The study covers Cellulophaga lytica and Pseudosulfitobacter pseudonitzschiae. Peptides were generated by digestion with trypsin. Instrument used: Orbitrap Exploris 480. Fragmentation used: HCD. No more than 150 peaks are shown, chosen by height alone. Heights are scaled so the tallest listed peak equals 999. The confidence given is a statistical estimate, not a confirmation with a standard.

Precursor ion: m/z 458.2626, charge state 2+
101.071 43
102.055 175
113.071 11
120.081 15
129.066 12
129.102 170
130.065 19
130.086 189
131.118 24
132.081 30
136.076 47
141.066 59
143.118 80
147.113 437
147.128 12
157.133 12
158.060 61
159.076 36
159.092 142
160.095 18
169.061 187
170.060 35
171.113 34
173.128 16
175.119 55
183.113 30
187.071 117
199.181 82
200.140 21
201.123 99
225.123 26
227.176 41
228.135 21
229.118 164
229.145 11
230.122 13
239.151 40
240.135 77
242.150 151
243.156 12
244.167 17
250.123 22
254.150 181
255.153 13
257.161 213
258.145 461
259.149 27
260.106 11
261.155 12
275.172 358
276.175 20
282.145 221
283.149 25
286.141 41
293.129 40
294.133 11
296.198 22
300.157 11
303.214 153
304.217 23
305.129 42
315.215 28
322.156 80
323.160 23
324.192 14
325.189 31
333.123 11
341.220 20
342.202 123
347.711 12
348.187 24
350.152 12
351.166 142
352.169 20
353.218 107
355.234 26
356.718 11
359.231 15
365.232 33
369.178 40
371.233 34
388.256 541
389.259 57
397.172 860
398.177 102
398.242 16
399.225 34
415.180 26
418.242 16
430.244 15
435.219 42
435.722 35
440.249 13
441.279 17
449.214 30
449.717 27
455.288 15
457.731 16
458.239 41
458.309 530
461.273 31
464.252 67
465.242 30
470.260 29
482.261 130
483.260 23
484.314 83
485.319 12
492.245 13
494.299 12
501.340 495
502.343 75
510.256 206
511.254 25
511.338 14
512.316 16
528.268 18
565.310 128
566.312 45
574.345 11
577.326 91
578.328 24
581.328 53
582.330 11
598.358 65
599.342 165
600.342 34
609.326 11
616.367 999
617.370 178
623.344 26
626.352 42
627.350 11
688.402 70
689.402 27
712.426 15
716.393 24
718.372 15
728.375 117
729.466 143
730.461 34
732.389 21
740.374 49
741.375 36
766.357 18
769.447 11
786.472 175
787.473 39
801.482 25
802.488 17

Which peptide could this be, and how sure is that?
EGLDLLQK
Probability correct: 99%
Could also be: -

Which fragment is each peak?
y1 = 147.113, y2 = 275.172, y3 = 388.256, y4 = 501.340, y5 = 616.367, y6 2+ = 365.232, y7 = 786.472, b2 = 187.071, b3 = 300.157, b4 = 415.180, b5 = 528.268, y1-H2O = 129.102, y1-NH3 = 130.086, y2-H2O = 257.161, y2-NH3 = 258.145, y3-NH3 = 371.233, y4-NH3 = 484.314, y5-H2O = 598.358, y5-NH3 = 599.342, y6-NH3 = 712.426, y6-NH3 2+ = 356.718, y7-NH3 = 769.447, b2-H2O = 169.061, b3-H2O = 282.145, b4-H2O = 397.172, b5-H2O = 510.256, b6-H2O = 623.344, a1 = 102.055, a2 = 159.076, int. GL-CO = 143.118, int. GL = 171.113, int. LL-CO = 199.181, int. LD-CO = 201.123, int. LL = 227.176, int. LD = 229.118, int. LQ = 242.150, int. GLD = 286.141, int. LDL = 342.202, int. LLQ = 355.234, int. GLDL = 399.225, int. LDLL = 455.288, int. DLLQ = 470.260, Imm-Q = 101.071, int. LD isotope = 230.122, int. LQ isotope = 243.156, y2-NH3 isotope = 259.149, y2 isotope = 276.175, b3-H2O isotope = 283.149, y3 isotope = 389.259, b4-H2O isotope = 398.177, y4-NH3 isotope = 485.319, y4 isotope = 502.343, y5-NH3 isotope = 600.342, y5 isotope = 617.370, y7 isotope = 787.473

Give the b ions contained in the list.
b2, b3, b4 and b5.

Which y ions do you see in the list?
y1, y2, y3, y4, y5, y6 and y7.

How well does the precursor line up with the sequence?
Error +3.7 ppm vs. calculated m/z 458.2609.